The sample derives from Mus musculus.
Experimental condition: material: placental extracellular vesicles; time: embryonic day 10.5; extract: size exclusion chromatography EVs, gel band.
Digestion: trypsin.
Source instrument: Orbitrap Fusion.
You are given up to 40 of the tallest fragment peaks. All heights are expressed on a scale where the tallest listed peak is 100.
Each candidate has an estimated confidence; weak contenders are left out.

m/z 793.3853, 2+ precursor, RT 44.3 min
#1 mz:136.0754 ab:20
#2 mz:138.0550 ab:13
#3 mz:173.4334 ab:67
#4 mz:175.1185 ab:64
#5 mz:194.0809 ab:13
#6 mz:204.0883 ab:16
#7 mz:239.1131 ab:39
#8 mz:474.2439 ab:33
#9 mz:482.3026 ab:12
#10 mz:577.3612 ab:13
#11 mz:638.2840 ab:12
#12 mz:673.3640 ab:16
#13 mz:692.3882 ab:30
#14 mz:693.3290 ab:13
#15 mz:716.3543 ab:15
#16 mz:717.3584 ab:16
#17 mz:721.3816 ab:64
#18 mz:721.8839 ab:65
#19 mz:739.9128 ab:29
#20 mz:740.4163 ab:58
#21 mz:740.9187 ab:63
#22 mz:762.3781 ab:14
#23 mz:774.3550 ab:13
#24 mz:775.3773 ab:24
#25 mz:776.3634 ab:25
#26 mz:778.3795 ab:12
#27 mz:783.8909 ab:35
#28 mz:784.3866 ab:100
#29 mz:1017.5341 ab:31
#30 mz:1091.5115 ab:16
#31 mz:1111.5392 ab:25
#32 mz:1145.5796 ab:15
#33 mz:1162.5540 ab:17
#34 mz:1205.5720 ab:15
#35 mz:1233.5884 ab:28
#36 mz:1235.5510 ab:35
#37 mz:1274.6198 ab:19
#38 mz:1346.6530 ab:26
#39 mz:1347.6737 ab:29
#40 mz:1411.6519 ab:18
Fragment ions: none
Candidate: no reliable match